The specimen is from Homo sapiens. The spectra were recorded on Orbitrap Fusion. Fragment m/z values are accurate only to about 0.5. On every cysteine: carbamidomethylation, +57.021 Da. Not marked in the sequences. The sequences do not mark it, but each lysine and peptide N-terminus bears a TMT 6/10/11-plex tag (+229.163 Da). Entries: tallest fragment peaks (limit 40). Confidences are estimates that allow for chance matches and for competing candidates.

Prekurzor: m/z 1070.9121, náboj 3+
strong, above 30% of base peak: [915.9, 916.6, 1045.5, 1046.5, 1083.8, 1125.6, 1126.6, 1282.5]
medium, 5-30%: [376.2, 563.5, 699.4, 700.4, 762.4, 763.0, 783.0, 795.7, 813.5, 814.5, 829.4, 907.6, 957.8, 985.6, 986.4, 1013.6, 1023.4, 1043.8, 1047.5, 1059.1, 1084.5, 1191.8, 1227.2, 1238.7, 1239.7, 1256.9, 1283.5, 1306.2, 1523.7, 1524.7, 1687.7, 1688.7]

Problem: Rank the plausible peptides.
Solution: TQLWASEPGT(ph)PPLPTSLPSQNPILK (95%)

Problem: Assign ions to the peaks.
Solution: y1 = 376.2, y8^2+ = 563.5, y4 = 699.4, y4 isotope = 700.4, y12^2+ = 762.4, b13-H3PO4^2+ = 795.7, y5 = 813.5, y5 isotope = 814.5, b5 = 829.4, y15^2+ = 915.9, y16-H3PO4^2+ = 957.8, y17-H3PO4^2+ = 986.4, b17^2+ = 1043.8, b7 = 1045.5, b7 isotope = 1046.5, y18^2+ = 1083.8, y8 = 1125.6, y8 isotope = 1126.6, y20^2+ = 1191.8, y21^2+ = 1227.2, y9 = 1238.7, b21^2+ = 1256.9, b10-H3PO4 = 1282.5, b10-H3PO4 isotope = 1283.5, y12 = 1523.7, y12 isotope = 1524.7, b13 = 1687.7, b13 isotope = 1688.7

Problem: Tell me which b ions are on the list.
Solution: b5, b7, b13, b17 and b21.